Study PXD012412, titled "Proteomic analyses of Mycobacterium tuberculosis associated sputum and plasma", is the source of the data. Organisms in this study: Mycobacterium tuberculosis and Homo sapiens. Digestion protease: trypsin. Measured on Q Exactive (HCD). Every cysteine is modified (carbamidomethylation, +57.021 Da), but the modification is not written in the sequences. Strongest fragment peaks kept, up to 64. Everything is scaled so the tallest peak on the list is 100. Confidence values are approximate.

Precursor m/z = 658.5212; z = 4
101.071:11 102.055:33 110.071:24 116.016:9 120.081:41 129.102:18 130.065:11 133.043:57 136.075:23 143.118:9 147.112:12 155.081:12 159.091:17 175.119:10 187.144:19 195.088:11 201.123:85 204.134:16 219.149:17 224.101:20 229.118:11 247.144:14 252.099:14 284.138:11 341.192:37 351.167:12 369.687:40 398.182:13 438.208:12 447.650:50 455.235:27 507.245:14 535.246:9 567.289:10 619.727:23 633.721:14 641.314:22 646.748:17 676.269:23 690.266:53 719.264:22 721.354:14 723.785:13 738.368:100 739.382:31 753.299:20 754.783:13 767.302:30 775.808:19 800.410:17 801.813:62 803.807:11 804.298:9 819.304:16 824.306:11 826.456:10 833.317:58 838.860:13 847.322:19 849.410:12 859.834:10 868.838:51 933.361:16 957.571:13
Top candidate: DLCGCYSVSSVLPGCAEPWNHGK and a calcium ion in place of two protons (+37.947 Da), position not fixed by the fragments (0.40)
Neutral mass: 2630.056 Da
Peak annotations: 147.112: y1 +K, 204.134: y2 +G, 341.192: y3 +H, 455.235: y4 +N, 641.314: y5 +W, 738.368: y6 +P, 369.687: y6^2+, 838.860: y15^2+, 229.118: b2 +DL, 129.102: y1-H2O, 438.208: y4-NH3, 201.123: a2, 398.182: int PWN, 110.071: immonium H, 133.043: immonium C(cam), 136.075: immonium Y, 159.091: immonium W